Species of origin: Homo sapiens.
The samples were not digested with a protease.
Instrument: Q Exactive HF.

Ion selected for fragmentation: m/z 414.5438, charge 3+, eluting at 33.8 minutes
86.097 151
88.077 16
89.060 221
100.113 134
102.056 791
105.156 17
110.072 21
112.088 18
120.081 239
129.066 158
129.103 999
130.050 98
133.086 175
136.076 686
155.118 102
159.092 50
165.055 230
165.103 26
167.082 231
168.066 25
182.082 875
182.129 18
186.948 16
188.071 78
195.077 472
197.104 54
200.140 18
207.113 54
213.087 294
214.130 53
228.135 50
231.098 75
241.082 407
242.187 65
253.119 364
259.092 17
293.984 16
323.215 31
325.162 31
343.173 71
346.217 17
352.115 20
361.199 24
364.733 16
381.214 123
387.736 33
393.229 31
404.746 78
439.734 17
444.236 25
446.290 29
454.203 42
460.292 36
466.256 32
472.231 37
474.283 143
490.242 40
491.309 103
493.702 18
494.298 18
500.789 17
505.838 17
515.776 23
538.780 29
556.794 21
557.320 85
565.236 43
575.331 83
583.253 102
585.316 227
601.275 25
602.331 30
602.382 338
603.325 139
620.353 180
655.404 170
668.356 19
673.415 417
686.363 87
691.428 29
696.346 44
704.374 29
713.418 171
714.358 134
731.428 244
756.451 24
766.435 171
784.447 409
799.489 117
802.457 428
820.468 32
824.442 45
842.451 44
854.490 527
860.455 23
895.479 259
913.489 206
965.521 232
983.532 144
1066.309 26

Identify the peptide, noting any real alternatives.
EEEGRFLKAY (prob. 99%)

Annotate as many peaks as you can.
182.08,y1
253.12,y2
381.21,y3
494.30,y4
854.49,y7
983.53,y8
556.79,y9 2+
259.09,b2
965.52,y8-H2O
241.08,b2-H2O
583.25,b5-H2O
102.06,a1
231.10,a2
325.16,EGR-H2O internal
343.17,EGR internal
361.20,GRF internal
460.29,FLKA internal
474.28,GRFL internal
490.24,EGRF internal
86.10,imm(L/I)
112.09,imm(R-NH3)
120.08,imm(F)
136.08,imm(Y)